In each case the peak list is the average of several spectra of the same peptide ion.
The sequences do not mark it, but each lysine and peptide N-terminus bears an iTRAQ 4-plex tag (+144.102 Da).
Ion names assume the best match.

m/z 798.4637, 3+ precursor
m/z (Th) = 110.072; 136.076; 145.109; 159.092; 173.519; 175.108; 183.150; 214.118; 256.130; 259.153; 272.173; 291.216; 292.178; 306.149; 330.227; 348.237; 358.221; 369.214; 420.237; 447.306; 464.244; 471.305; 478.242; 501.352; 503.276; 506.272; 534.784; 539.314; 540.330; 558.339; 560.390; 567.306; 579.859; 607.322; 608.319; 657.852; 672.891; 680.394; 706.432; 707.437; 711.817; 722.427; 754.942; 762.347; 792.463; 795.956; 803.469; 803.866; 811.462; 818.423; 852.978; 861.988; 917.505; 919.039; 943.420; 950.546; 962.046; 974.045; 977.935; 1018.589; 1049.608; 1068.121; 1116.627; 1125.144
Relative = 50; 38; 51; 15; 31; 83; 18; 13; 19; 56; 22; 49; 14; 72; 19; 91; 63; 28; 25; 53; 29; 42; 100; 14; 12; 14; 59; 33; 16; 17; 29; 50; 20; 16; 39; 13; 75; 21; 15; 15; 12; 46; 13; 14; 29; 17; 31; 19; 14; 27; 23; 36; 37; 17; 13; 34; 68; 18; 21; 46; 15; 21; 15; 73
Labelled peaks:
ion	m/z
cleaved tag	145.109
b1	259.153
y1	291.216
a2	330.227
y2	348.237
b2	358.221
y3	447.306
b3	471.305
b4-H2O	540.330
b4	558.339
y4	560.390
b8++	579.859
b10++	672.891
b11++	722.427
parent-H2O+++	792.463
b12++	795.956
y6	803.469
y12++	811.462
b13++	852.978
y13++	861.988
b14++	917.505
y7	950.546
y15++	962.046
b15++	974.045
y16++	1018.589
y8	1049.608
y17++	1068.121
Potential peptides:
- NVLSLTNKGEVFNELVGK (99%)
Elemental formula: C99[13C]9H181N26[15N]3O31; Residues whose order the peaks leave open: N7-K8, G9-E10

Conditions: Species: Plasmodium falciparum. Peptide fragmentation: HCD.